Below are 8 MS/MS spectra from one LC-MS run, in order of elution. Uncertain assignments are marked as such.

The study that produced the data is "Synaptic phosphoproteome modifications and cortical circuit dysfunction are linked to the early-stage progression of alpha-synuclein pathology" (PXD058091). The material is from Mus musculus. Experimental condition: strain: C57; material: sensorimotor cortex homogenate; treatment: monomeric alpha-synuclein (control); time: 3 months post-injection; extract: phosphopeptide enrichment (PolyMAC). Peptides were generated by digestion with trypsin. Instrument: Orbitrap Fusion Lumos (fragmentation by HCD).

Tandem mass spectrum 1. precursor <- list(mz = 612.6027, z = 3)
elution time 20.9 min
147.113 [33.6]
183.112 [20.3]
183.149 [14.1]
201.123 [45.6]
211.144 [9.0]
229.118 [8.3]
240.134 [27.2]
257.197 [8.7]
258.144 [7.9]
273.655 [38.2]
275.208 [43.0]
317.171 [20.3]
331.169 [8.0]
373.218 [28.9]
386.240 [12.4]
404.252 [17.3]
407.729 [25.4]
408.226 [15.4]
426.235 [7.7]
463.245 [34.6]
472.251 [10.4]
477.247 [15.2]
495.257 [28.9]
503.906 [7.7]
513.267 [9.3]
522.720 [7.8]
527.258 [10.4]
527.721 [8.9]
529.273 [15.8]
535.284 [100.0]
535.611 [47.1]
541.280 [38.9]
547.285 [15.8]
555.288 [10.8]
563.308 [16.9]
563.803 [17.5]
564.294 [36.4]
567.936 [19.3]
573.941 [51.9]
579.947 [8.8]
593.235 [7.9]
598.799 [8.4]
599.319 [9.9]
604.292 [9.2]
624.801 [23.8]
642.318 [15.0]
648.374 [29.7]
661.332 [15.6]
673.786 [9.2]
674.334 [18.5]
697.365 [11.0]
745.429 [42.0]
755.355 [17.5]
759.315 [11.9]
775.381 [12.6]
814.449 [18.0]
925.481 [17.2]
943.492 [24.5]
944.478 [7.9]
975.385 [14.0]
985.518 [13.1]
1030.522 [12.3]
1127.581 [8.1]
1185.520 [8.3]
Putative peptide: EVKSS[Phospho]PSES[Phospho]PLMEKK (0.65); else EVKS[Phospho]SPSES[Phospho]PLMEKK (0.35)
Fragment annotation (first sequence):
147.113	y1
275.208	y2
404.252	y3
648.374	y5
745.429	y6
373.218	y6++
229.118	b2
257.197	y2-H2O
386.240	y3-H2O
814.449	y7-H3PO4
407.729	y7-H3PO4++
943.492	y8-H3PO4
472.251	y8-H3PO4++
1030.522	y9-H3PO4
1127.581	y10-H3PO4
564.294	y10-H3PO4++
755.355	y13-H3PO4++
426.235	b4-H2O
513.267	b5-H3PO4
593.235	b5-H2O
201.123	a2
579.947	prec-H3PO4+++
183.149	internal PL-CO
211.144	internal PL
240.134	internal EK-H2O
258.144	internal EK
599.319	internal PLMEK

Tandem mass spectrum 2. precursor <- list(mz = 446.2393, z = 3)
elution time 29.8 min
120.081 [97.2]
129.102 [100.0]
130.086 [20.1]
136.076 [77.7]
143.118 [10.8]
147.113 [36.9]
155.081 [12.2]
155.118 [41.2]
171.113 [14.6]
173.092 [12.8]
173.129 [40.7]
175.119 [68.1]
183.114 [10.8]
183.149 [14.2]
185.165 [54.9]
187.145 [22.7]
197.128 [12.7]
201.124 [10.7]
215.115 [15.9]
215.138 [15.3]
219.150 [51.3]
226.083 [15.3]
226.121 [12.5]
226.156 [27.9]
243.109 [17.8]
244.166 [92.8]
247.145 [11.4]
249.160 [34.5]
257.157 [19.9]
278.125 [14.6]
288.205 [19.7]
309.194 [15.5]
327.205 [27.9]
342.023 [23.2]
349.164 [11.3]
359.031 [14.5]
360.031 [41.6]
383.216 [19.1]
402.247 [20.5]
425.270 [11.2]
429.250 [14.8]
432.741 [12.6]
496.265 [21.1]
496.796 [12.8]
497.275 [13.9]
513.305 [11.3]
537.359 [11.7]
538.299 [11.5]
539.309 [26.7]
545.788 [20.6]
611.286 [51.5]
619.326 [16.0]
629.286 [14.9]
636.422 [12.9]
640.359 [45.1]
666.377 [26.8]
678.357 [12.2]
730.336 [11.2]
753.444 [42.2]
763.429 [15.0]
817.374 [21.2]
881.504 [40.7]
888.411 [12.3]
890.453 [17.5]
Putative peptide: VFTVSHIKT[Phospho]PK (0.90); else VFTVS[Phospho]HIKTPK (0.05)
Fragment annotation (first sequence):
147.113	y1
244.166	y2
890.453	y7
545.788	y9++
619.326	y10++
247.145	b2
129.102	y1-H2O
130.086	y1-NH3
226.156	y2-H2O
327.205	y3-H3PO4
496.796	y9-H3PO4++
429.250	b4-H2O
219.150	a2
120.081	immonium F
Probable co-eluting peptide: VLNQQLTNHIR/3 at m/z 445.92, with y1 175.119, y2 288.205, y4 539.309, y5 640.359, y6 753.444, y7 881.504

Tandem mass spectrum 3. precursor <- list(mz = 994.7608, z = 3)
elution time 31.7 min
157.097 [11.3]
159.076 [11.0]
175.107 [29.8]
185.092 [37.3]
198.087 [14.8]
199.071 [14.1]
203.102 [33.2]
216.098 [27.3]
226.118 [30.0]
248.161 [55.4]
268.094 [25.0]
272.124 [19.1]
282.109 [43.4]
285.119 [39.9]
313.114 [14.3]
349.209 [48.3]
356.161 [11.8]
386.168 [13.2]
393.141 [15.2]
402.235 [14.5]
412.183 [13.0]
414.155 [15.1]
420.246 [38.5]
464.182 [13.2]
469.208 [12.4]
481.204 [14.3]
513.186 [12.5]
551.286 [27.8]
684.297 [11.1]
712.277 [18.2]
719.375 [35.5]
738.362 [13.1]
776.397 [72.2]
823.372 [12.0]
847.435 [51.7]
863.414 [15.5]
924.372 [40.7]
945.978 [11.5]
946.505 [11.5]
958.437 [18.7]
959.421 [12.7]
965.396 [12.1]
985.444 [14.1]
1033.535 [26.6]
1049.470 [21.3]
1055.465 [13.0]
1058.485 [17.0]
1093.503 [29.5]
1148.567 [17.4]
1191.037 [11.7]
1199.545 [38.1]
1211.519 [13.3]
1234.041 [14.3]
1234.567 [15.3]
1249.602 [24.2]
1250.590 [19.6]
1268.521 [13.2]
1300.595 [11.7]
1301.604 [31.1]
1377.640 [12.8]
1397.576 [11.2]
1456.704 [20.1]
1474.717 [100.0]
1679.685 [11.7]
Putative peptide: TTSQS[Phospho]PDAQASC[Carbamidomethyl]GHPQTDSVAGPAMATTK (0.85); else TTS[Phospho]QSPDAQASC[Carbamidomethyl]GHPQTDSVAGPAMATTK (0.10)
Fragment annotation (first sequence):
248.161	y2
349.209	y3
175.107	y3++
420.246	y4
551.286	y5
719.375	y7
776.397	y8
847.435	y9
946.505	y10
1033.535	y11
1148.567	y12
1249.602	y13
1474.717	y15
958.437	y19++
1093.503	y22++
1199.545	y24++
203.102	b2
402.235	y4-H2O
1456.704	y15-H2O
985.444	y20-NH3++
1049.470	y21-NH3++
1191.037	y24-NH3++
185.092	b2-H2O
272.124	b3-H2O
159.076	internal AS
198.087	internal SQ-H2O
216.098	internal SQ
226.118	internal PQ
386.168	internal DAQA
412.183	internal PDAQ

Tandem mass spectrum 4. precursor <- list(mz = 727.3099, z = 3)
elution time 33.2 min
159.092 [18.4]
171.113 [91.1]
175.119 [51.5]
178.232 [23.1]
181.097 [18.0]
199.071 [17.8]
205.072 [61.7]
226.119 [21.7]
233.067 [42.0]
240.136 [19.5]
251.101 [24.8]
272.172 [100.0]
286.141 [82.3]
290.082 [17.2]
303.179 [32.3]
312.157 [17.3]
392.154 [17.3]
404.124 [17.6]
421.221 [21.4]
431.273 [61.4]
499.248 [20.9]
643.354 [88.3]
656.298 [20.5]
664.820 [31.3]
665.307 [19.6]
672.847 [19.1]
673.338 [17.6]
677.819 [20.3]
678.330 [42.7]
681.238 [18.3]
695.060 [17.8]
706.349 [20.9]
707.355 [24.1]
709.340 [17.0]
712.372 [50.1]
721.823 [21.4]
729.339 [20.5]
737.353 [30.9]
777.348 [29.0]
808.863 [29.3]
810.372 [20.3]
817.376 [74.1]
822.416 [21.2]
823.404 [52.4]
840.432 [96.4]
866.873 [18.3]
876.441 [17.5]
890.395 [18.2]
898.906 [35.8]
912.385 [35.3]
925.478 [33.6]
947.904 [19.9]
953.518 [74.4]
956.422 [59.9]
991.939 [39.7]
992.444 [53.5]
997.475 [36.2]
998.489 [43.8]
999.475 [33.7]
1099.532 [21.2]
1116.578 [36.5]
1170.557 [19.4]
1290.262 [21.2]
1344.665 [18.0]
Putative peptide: VADYC[Carbamidomethyl]ENNYIQS[Phospho]PDKQR (0.99)
Fragment annotation:
175.119	y1
303.179	y2
431.273	y3
643.354	y5
721.823	y11++
947.904	y14++
171.113	b2
286.141	b3
712.372	y6-H3PO4
840.432	y7-H3PO4
953.518	y8-H3PO4
1116.578	y9-H3PO4
656.298	y10-NH3++
1344.665	y11-H3PO4
672.847	y11-H3PO4++
737.353	y12-H3PO4++
777.348	y12-H2O++
817.376	y13-H3PO4++
898.906	y14-H3PO4++
956.422	y15-H3PO4++
991.939	y16-H3PO4++
890.395	b15-H3PO4++
290.082	internal C[Carbamidomethyl]E
392.154	internal NNY
404.124	internal C[Carbamidomethyl]EN
992.444	y16-H3PO4++ isotope

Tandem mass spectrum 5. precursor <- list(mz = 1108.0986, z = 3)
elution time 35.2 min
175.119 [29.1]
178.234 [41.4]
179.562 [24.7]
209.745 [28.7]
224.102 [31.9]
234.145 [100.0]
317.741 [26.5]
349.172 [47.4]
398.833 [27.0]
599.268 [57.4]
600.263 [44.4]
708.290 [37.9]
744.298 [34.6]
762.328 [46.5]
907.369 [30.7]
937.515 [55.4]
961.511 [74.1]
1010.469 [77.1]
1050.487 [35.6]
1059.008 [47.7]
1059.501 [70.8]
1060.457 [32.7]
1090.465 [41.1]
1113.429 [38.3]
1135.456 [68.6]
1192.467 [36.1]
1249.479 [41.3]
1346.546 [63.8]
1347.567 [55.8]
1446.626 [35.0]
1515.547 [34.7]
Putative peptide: GYGHGQGSYSSYSNSYNS[Phospho]PGGGGGSDYSYDSK (0.55); else GYGHGQGSYSS[Phospho]YSNSYNSPGGGGGSDYSYDSK (0.10); else GYGHGQGSYSSYSNS[Phospho]YNSPGGGGGSDYSYDSK (0.05); else GYGHGQGSYSSYS[Phospho]NSYNSPGGGGGSDYSYDSK (0.05); else something unlisted (0.25)
Fragment annotation (first sequence):
234.145	y2
349.172	y3
599.268	y5
762.328	y6
1135.456	y11
1192.467	y12
1249.479	y13
1346.546	y14
744.298	b8
907.369	b9
708.290	y15-H3PO4++

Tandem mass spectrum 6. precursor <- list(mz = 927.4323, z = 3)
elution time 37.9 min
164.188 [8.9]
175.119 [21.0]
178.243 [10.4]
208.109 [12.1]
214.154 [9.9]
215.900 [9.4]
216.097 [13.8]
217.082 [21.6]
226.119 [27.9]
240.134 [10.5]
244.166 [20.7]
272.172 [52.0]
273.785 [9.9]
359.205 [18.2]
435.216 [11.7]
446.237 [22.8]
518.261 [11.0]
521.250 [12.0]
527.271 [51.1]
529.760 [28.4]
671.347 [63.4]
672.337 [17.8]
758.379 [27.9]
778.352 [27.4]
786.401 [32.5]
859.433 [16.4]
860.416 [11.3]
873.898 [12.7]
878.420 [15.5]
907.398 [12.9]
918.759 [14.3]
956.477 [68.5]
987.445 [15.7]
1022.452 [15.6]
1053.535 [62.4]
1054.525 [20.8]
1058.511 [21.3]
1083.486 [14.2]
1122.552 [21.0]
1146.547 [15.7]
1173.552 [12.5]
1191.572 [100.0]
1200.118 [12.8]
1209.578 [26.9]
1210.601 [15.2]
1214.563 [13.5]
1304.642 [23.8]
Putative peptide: KQAEDTISNASSQLSS[Phospho]PPTSPQSSPR (0.85); else KQAEDTISNASSQLS[Phospho]SPPTSPQSSPR (0.10)
Fragment annotation (first sequence):
175.119	y1
272.172	y2
359.205	y3
446.237	y4
671.347	y6
758.379	y7
859.433	y8
956.477	y9
1053.535	y10
527.271	y10++
786.401	b7
1058.511	b10
529.760	b10++
518.261	y10-H2O++
1122.552	y11-H3PO4
1209.578	y12-H3PO4
240.134	b2-NH3
521.250	b10-NH3++
1214.563	b12-H2O
216.097	internal SQ
217.082	internal DT
226.119	internal PQ

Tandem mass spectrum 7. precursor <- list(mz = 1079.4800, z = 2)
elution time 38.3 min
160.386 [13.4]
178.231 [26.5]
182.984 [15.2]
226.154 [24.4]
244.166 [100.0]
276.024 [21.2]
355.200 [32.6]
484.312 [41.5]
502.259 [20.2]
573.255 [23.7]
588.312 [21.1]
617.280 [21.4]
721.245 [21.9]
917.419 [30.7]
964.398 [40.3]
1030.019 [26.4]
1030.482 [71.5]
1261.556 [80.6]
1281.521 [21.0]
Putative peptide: LLKEGEEPTVYS[Phospho]DDEEPK (0.85); else something unlisted (0.15)
Fragment annotation:
244.166	y2
502.259	y4
617.280	y5
484.312	b4
226.154	y2-H2O
355.200	y3-H2O
964.398	y8-H3PO4
1261.556	y11-H3PO4
917.419	y16-H3PO4++
1030.482	prec-H3PO4++

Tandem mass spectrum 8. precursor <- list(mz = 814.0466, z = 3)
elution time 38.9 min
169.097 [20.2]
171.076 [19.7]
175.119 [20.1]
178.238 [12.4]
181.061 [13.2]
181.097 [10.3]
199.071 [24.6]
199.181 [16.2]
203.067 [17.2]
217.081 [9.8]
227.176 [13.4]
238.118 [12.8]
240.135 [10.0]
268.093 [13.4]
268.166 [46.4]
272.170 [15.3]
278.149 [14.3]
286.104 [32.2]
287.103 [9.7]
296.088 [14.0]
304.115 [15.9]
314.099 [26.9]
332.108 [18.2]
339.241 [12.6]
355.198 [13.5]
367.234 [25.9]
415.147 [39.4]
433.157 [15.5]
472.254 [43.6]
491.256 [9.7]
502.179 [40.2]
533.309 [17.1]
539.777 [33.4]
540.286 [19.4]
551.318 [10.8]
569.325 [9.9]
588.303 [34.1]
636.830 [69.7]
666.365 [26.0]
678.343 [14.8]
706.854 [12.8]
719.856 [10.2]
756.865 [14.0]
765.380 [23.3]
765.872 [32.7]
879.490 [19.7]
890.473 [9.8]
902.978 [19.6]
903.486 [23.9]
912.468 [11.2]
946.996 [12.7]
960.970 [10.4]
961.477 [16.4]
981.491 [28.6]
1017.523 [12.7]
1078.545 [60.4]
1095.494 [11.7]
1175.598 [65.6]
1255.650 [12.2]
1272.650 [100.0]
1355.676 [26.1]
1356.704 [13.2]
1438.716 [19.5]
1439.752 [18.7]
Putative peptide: [Acetyl]-SSDTSPAVVTT[Phospho]PPPPSMPHKER (0.95)
Fragment annotation:
175.119	y1
666.365	y5
981.491	y8
1078.545	y9
539.777	y9++
1175.598	y10
588.303	y10++
1272.650	y11
636.830	y11++
960.970	y17++
217.081	b2
332.108	b3
433.157	b4
1355.676	y12-H3PO4
678.343	y12-H3PO4++
199.071	b2-H2O
314.099	b3-H2O
415.147	b4-H2O
502.179	b5-H2O
304.115	a3
169.097	internal PA
203.067	internal SD
268.166	internal PAV
355.198	internal SPAV
367.234	internal PAVV
961.477	y17++ isotope